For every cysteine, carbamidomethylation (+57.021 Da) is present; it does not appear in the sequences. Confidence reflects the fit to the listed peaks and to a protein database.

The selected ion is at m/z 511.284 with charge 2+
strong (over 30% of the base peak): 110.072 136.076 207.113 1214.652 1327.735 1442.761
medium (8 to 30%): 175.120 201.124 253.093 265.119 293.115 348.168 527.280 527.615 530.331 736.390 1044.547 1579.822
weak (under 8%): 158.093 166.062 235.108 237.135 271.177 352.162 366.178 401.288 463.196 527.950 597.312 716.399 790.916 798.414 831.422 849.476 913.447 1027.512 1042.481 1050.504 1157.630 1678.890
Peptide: ATLFDVVEK, probability 90%
Chemical formula: C47H76N10O15 | Theoretical neutral mass: 1020.5492 Da | Matched intensity: 2% | Cleavages seen: 2 of 8 | Measured neutral mass: 1020.553 Da | Order not shown by the fragments: A1-T2, F4-K9
Marked peaks: y6 = 736.390; y7 = 849.476
Probable second peptide in the scan: AYEVHDLGIGRDADELLR, 4+, precursor 511.27. Ions: y1 = 175.120; b2 = 235.108; y3 = 401.288; y4 = 530.331; y7 = 831.422; y9 = 1044.547; y10 = 1157.630; y11 = 1214.652; y12 = 1327.735; y13 = 1442.761; y14 = 1579.822; y15 = 1678.890

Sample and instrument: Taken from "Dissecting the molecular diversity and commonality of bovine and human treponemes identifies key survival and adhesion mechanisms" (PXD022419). Recorded for this sample: material: cell pellet. The sample was digested using trypsin. Mass spectrometer: Q Exactive.